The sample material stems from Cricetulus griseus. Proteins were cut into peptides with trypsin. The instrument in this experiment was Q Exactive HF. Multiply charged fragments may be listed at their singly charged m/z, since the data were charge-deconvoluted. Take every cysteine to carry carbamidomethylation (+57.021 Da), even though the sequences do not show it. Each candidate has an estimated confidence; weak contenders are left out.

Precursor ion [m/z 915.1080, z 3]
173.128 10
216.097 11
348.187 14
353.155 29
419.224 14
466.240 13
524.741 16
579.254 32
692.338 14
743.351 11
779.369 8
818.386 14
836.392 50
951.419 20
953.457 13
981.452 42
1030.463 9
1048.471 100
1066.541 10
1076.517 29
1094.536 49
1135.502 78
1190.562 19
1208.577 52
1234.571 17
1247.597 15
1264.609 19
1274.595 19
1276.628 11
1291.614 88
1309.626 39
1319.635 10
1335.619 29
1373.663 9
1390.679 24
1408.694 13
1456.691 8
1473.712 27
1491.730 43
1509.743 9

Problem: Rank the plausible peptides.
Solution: TNHIGHTGYLNTVTVSPDGSLCASGGK
Confidence: 0.99

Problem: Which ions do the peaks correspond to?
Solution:
216.097 b2
348.187 y4
353.155 b3
419.224 y5
466.240 b4
524.741 y11^2
579.254 y6
692.338 y7
743.351 b7-H2O
779.369 y8
818.386 b8
836.392 y9
951.419 y10
953.457 a9
981.452 b9
1030.463 y11-H2O
1048.471 y11
1066.541 a10
1076.517 b10-H2O
1094.536 b10
1135.502 y12
1190.562 b11-H2O
1208.577 b11
1234.571 y13
1264.609 y25^2
1291.614 b12-H2O
1309.626 b12
1335.619 y14
1390.679 b13-H2O
1408.694 b13
1491.730 b14-H2O
1509.743 b14

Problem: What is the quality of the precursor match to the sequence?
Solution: The mass error is -0.4 ppm, as the calculated m/z is 915.1083.

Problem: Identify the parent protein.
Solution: Small ribosomal subunit protein RACK1 (Rack1, A0A8C2MBB0), residues 186 to 212 (shared; other genes: 1).

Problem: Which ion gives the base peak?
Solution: The peak at m/z 1048.471 comes from y11, that is, the last 11 residues (PDGSLCASGGK), charge 1+.